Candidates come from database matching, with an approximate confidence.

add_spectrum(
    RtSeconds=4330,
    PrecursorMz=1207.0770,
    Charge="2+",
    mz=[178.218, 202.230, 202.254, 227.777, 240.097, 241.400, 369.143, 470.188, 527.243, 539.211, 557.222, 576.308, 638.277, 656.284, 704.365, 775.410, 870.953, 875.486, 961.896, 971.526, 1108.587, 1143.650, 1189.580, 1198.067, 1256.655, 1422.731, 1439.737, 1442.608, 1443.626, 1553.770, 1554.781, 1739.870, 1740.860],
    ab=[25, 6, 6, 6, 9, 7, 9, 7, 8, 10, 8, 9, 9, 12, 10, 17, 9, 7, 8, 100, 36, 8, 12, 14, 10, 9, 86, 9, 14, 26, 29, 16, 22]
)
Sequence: EQETSVWNPSFHPVAQGSLGSR (90%)
Molecular formula: C105H157N31O35
Matched intensity: 75%
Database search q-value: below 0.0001
From protein: Isoform 3 of Microtubule-associated protein 4 (MAP4, P27816-3)
Annotation:
ion	m/z
b2-H2O	240.10
b3-H2O	369.14
b4-H2O	470.19
b5-H2O	557.22
y6	576.31
b6-H2O	656.28
y7	704.37
y8	775.41
y10	971.53
y11	1108.59
parent-H2O++	1198.07
y14-NH3	1422.73
y14	1439.74
b12	1442.61
y15	1553.77
y15 13C	1554.78
y16	1739.87
y16 13C	1740.86

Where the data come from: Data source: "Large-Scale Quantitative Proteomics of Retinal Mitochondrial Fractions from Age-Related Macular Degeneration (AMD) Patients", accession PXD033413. The sample under study is from Homo sapiens. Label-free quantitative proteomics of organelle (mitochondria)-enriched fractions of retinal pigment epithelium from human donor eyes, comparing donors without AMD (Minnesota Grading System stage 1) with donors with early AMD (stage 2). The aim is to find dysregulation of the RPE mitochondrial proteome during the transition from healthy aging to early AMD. The sample: material: retinal pigment epithelium, organelle-enriched fraction; clinical group: early AMD (Minnesota Grading System stage 2). The proteins had been digested by trypsin. Instrument for these spectra: Orbitrap Fusion Lumos.